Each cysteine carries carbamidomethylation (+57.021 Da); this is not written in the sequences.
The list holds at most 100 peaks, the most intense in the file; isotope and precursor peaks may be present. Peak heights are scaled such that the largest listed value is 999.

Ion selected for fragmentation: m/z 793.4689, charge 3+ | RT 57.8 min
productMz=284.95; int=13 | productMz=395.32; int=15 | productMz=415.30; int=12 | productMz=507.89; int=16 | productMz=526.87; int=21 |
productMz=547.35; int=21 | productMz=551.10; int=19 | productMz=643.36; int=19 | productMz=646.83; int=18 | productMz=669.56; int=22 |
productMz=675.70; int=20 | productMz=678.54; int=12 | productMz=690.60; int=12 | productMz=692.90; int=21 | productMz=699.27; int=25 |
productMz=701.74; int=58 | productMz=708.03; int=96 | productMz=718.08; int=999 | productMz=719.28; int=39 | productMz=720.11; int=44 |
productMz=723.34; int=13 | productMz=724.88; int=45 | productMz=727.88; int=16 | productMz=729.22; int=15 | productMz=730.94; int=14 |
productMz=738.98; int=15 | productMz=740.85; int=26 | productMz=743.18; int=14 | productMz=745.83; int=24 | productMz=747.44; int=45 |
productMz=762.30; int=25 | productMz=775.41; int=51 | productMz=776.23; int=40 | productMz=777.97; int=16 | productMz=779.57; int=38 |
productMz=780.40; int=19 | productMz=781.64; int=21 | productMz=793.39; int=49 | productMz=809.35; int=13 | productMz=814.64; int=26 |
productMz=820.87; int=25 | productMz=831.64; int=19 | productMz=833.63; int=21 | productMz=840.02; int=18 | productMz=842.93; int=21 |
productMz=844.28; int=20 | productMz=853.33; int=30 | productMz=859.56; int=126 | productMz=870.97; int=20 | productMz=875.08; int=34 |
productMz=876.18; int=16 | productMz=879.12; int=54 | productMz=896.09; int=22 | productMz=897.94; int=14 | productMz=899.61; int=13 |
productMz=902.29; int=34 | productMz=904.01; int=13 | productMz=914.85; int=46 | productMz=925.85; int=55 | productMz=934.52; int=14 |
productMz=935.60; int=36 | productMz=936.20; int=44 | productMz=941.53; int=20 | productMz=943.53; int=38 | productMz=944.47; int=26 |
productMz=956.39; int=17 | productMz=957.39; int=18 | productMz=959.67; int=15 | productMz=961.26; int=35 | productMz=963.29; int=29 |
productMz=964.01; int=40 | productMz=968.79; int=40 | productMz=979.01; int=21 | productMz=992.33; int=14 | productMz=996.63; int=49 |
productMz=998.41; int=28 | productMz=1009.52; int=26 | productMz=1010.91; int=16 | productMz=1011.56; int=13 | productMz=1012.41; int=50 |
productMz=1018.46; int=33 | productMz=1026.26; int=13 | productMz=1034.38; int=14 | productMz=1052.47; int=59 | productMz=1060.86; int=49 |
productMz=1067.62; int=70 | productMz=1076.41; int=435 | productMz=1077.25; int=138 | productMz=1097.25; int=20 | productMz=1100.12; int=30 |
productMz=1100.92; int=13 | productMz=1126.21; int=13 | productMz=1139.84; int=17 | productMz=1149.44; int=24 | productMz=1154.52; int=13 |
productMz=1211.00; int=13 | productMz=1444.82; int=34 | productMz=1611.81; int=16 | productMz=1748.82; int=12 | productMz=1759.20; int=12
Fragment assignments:
- 699.27: y6
- 1444.82: y13
- 779.57: y14^2+
- 936.20: y17^2+
- 1076.41: y20^2+
Call: IIPAILEALPEVVSIVQNVNPK and a sodium ion in place of a proton (+21.982 Da), position not fixed by the fragments [35%]
Precursor neutral mass: 2377.385 Da

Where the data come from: Taxonomy: Trichococcus patagoniensis. Proteolysis: trypsin. Instrument: LTQ Orbitrap, CID. Fragment tolerance: 0.5 m/z.